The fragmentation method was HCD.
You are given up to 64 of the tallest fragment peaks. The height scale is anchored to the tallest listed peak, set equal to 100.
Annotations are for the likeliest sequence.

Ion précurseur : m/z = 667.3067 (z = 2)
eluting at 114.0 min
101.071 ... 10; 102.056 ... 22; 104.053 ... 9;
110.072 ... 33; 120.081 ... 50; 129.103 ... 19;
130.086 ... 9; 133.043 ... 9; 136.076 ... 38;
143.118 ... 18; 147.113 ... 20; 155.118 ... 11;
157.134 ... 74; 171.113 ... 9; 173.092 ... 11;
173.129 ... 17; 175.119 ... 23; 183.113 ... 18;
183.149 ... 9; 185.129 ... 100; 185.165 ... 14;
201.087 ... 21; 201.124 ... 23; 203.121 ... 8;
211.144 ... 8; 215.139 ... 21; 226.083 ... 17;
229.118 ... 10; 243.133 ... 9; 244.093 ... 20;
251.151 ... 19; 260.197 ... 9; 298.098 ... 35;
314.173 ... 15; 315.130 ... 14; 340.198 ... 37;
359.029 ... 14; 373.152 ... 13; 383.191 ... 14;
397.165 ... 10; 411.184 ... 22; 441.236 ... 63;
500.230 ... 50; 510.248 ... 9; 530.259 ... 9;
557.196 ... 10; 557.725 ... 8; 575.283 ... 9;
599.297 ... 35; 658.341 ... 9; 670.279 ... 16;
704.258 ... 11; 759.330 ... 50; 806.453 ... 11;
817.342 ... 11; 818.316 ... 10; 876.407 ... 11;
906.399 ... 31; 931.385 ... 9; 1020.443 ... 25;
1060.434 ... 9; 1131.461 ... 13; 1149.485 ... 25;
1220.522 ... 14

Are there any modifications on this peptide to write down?
Yes, this peptide has carbamidomethylation on C6 and carbamidomethylation on C8.

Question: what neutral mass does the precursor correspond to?
Mass (neutral) 1332.599 Da, computed as (m/z − 1.00728) × 2.

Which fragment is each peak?
- 340.198: y3
- 500.230: y4
- 599.297: y5
- 759.330: y6
- 906.399: y7
- 1020.443: y8
- 1149.485: y9
- 1220.522: y10
- 185.129: b2
- 314.173: b3
- 575.283: b5
- 411.184: b4-NH3
- 557.725: b9-NH3++
- 157.134: a2
- 173.092: internal AE-CO
- 201.087: internal AE
- 226.083: internal EN-H2O
- 244.093: internal EN
- 251.151: internal HL
- 298.098: internal C[Carbamidomethyl]H
- 315.130: internal AEN
- 397.165: internal VC[Carbamidomethyl]H
- 510.248: internal VC[Carbamidomethyl]HL
- 557.196: internal C[Carbamidomethyl]VC[Carbamidomethyl]H
- 102.056: Imm-E
- 110.072: Imm-H
- 120.081: Imm-F
- 133.043: Imm-C(cam)

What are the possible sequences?
1. LAENFC[Carbamidomethyl]VC[Carbamidomethyl]HLA (confidence 0.99)

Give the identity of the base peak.
The annotation at m/z 185.129 is b2, which stands for the first 2 residues (LA), charge 1+.

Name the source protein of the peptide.
Adenylate kinase 2, mitochondrial (AK2, P54819), residues 35 to 45.

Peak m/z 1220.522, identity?
You are looking at y10 at m/z 1220.522, which corresponds to the last 10 residues (AENFCVCHLA), charge 1+.

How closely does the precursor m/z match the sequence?
Since the calculated m/z is 667.3050, the error works out to +2.5 ppm.